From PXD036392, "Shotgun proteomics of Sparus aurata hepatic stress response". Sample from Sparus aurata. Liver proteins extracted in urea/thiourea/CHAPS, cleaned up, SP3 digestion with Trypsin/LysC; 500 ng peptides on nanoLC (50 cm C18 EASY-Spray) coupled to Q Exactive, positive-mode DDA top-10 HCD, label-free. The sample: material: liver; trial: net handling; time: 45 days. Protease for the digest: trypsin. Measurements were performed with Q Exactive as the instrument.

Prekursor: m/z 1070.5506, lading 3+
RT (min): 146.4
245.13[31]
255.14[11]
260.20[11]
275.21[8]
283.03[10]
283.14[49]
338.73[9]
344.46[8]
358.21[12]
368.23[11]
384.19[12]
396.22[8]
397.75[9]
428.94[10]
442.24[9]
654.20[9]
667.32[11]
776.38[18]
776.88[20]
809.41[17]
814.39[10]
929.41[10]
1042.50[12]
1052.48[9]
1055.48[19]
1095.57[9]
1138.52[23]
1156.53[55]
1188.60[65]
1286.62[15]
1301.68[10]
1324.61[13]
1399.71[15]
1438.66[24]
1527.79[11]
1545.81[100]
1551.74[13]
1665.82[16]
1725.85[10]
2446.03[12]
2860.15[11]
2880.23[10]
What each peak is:
* 260.20 = y2
* 1188.60 = y10
* 1301.68 = y11
* 1545.81 = y13
* 809.41 = b8
* 1055.48 = b10
* 1156.53 = b11
* 1324.61 = b13
* 1438.66 = b14
* 1551.74 = b15
* 776.38 = b15²⁺
* 1527.79 = y13-H2O
* 1138.52 = b11-H2O
* 1286.62 = b24-NH3²⁺
* 245.13 = int PF
* 283.14 = int PAN
* 358.21 = int IPF
* 384.19 = int TPAN
* 396.22 = int PANI
* 667.32 = int PGHFEV
* 776.88 = b15²⁺ isotope
Proposed peptides:
- GLTDLTHAMDTPANIIPFLPGHFEVFDLK, 90%
Molecular formula: C149H225N35O42S; Taxon: Sparus aurata